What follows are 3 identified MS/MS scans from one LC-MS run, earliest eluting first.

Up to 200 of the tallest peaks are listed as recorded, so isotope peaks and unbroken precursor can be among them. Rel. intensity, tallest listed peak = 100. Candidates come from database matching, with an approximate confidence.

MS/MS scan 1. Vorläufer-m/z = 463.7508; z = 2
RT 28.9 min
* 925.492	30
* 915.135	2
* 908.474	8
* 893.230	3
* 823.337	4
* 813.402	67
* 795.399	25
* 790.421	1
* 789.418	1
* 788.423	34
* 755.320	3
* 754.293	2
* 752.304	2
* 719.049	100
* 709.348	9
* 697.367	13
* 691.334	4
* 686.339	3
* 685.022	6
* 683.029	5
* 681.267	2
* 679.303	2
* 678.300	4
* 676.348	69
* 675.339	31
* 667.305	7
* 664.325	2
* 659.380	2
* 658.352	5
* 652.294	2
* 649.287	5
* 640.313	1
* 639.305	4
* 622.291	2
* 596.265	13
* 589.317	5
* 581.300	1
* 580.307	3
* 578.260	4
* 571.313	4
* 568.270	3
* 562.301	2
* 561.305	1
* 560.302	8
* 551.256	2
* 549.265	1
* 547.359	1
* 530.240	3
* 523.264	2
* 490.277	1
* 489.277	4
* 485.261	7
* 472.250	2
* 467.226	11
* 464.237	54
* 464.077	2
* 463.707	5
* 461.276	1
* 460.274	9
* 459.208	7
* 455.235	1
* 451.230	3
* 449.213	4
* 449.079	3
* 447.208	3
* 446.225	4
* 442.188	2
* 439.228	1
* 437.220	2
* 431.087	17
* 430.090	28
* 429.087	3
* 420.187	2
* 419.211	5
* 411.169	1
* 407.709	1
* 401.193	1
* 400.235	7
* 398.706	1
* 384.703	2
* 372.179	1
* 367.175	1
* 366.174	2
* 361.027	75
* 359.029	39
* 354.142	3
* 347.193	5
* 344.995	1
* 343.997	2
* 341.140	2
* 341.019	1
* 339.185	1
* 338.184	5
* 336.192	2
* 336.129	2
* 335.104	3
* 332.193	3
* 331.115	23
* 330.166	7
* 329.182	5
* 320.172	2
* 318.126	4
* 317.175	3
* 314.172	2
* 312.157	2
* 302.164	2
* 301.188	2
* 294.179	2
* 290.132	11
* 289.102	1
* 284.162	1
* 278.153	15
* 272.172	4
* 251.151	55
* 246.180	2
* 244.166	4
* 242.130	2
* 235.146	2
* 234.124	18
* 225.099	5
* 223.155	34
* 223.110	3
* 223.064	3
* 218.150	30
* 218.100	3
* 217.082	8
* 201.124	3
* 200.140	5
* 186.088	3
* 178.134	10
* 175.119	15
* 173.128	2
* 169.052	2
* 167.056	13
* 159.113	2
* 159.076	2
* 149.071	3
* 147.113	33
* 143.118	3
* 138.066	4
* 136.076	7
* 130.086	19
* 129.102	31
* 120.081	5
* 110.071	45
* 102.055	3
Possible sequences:
1. LHSELEAK: almost certain
Calculated mass: 925.4869 Da; Share of listed intensity explained: 39%
Assigned peaks:
676.348 → y6
813.402 → y7
251.151 → b2
110.071 → H immonium
223.155 → a2
147.113 → y1
129.102 → y1-H2O
218.150 → y2
795.399 → y7-H2O
130.086 → y1-NH3
467.226 → b4
709.348 → b6
460.274 → y4
459.208 → SELE internal
330.166 → y3-NH3
347.193 → y3
338.184 → b3
329.182 → y3-H2O
200.140 → y2-H2O
658.352 → y6-H2O
589.317 → y5
449.213 → b4-H2O
571.313 → y5-H2O
691.334 → b6-H2O
102.055 → E immonium
354.142 → HSE internal
580.307 → b5
201.124 → y2-NH3
314.172 → LEA internal
336.129 → HSE-H2O internal
320.172 → b3-H2O
562.301 → b5-H2O
439.228 → a4
372.179 → ELE internal
339.185 → b3 iso1
461.276 → y4 iso1
455.235 → precursor-NH3++

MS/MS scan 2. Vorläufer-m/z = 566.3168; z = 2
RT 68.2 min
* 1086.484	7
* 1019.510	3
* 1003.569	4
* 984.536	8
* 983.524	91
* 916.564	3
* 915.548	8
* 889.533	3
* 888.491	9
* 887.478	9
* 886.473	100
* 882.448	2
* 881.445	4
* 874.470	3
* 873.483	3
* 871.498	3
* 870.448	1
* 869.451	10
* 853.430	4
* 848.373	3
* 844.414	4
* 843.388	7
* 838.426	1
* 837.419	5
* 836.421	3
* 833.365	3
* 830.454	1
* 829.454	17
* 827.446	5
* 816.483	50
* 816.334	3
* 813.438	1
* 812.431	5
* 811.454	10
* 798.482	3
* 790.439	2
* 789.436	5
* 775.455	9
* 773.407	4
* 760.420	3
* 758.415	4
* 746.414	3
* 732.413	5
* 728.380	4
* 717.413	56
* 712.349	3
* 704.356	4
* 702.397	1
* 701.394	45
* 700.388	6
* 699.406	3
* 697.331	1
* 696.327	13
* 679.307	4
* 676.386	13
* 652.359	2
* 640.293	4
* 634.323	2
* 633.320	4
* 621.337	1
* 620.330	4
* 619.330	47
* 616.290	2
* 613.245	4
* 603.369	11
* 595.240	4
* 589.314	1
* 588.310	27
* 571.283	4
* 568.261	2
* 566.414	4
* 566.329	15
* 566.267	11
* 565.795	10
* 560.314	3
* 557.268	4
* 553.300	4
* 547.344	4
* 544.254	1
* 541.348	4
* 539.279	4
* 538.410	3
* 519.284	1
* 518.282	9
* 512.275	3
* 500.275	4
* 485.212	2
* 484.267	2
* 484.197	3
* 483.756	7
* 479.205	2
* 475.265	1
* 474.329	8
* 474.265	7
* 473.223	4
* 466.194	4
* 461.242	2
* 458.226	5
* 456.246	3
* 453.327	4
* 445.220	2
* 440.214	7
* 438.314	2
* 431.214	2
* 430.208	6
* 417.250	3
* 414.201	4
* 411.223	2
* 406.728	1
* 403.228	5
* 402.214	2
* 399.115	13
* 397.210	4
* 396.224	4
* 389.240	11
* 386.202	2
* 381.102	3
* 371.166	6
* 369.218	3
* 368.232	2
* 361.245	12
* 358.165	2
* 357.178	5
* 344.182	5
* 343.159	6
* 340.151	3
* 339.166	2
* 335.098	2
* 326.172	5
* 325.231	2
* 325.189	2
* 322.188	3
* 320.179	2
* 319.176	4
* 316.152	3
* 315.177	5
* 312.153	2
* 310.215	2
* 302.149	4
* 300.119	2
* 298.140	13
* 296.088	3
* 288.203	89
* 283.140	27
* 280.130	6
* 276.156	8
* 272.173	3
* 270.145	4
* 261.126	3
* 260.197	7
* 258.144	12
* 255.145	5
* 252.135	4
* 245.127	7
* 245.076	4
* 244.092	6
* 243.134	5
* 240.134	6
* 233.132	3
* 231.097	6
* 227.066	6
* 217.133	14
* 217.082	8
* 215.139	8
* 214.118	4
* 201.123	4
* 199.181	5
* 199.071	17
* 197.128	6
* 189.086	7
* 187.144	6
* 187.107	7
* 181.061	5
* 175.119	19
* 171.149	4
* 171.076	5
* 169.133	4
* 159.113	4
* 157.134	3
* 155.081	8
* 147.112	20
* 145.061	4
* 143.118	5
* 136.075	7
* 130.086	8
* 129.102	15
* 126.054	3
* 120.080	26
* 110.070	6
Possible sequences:
1. ESVVNELTIK: almost certain
Calculated mass: 1130.6183 Da; Share of listed intensity explained: 20%
Assigned peaks:
717.413 → y6
816.483 → y7
147.112 → y1
199.071 → b2-H2O
129.102 → y1-H2O
298.140 → b3-H2O
361.245 → y3
603.369 → y5
474.329 → y4
915.548 → y8
130.086 → y1-NH3
217.082 → b2
260.197 → y2
189.086 → a2
700.388 → y6-NH3
343.159 → VNE internal
357.178 → NEL internal
458.226 → NELT internal
326.172 → ELT-H2O internal
344.182 → ELT internal
397.210 → b4-H2O
640.293 → b6-H2O
316.152 → b3
699.406 → y6-H2O
456.246 → VNEL internal
339.166 → NEL-H2O internal
Probable co-eluting peptide: FPGQLNADLR, 2+, precursor 565.80. Ions: y1 175.119, b2 245.127, y2 288.203, b3 302.149, y3 403.228, b4 430.208, y4 474.265, y5 588.310, y6 701.394, y7 829.454, y8 886.473, y9 983.524

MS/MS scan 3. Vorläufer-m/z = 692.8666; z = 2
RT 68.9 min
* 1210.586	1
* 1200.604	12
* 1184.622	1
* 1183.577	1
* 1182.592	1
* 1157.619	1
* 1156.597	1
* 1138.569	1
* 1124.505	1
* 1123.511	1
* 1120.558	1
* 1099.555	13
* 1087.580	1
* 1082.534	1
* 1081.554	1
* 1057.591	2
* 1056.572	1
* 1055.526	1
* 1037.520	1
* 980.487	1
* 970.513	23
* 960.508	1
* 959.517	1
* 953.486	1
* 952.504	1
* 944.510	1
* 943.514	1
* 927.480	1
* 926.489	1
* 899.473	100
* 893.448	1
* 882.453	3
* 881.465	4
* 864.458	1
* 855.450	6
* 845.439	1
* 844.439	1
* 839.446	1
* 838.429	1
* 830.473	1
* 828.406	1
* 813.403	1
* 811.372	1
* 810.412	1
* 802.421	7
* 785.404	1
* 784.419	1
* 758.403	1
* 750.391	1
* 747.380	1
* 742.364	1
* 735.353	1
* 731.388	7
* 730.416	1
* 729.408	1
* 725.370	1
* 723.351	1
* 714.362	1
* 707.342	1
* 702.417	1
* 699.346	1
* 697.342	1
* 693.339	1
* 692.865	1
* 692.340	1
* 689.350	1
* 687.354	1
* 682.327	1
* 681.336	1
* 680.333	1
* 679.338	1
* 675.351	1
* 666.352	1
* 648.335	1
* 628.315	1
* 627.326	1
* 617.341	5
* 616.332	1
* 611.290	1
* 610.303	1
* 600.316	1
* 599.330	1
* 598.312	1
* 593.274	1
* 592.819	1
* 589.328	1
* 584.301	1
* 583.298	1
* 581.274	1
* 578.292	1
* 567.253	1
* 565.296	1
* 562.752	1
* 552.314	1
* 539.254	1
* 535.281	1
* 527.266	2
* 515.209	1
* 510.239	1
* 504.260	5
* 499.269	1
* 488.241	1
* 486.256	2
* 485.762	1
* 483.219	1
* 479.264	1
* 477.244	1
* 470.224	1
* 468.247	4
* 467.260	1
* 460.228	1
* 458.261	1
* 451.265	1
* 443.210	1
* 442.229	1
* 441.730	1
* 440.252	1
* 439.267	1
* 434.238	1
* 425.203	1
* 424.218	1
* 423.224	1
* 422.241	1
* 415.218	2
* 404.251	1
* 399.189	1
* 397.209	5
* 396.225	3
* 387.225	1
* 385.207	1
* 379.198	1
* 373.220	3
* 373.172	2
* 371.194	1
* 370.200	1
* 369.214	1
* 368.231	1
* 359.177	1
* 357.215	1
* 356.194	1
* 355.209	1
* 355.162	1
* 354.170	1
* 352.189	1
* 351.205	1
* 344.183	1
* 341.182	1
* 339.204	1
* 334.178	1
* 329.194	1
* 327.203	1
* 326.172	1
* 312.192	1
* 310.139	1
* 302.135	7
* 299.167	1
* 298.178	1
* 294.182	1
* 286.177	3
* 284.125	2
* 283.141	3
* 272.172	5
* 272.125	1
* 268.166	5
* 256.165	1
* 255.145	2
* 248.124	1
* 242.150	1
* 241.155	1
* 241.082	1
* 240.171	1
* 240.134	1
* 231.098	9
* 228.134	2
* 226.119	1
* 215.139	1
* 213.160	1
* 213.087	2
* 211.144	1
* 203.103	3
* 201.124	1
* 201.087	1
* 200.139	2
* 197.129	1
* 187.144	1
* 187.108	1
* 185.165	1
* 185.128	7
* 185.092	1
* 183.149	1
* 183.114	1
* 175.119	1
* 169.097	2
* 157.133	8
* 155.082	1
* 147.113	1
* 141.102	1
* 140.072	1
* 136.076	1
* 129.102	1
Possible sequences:
1. ALTEAPANLMTPR: almost certain
Calculated mass: 1383.7180 Da; Share of listed intensity explained: 79%
Assigned peaks:
899.473 → y8
970.513 → y9
1099.555 → y10
1200.604 → y11
231.098 → TE internal
157.133 → a2
302.135 → TEA internal
185.128 → b2
802.421 → y7
731.388 → y6
268.166 → b3-H2O
397.209 → b4-H2O
617.341 → y5
272.172 → y2
504.260 → y4
468.247 → b5-H2O
881.465 → b9
286.177 → b3
283.141 → PAN internal
882.453 → y8-NH3
373.220 → y3
396.225 → PANL internal
203.103 → TE-CO internal
284.125 → TEA-H2O internal
200.139 → NL-CO internal
213.087 → TE-H2O internal
255.145 → y2-NH3
486.256 → b5
415.218 → b4
228.134 → NL internal
527.266 → PANLM internal
169.097 → AP internal
197.129 → LT-H2O internal
175.119 → y1
628.315 → PANLMT internal
326.172 → LTE-H2O internal
1081.554 → y10-H2O
215.139 → LT internal
141.102 → AP-CO internal
201.087 → EA internal
485.762 → y9++
953.486 → y9-NH3
458.261 → a5
714.362 → y6-NH3
952.504 → y9-H2O
1082.534 → y10-NH3
344.183 → LTE internal
356.194 → y3-NH3
240.134 → APA internal
600.316 → y5-NH3
187.144 → LT-CO internal
1182.592 → y11-H2O
359.177 → NLM internal
387.225 → a4
1183.577 → y11-NH3
785.404 → y7-NH3
355.209 → y3-H2O
441.730 → y8-NH3++
399.189 → TEAP internal
599.330 → y5-H2O
784.419 → y7-H2O
648.335 → y12-H2O++
692.865 → precursor++
477.244 → y9-NH3++
565.296 → b6-H2O

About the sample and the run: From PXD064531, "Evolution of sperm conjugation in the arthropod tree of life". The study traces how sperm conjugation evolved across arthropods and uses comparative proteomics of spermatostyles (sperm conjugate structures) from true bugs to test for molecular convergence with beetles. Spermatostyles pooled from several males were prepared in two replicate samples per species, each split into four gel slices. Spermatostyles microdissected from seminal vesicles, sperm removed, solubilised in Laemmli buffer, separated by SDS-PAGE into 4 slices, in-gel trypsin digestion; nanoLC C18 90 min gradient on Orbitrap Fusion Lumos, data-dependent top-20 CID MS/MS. The protease used was trypsin. Spectra from Orbitrap Fusion Lumos.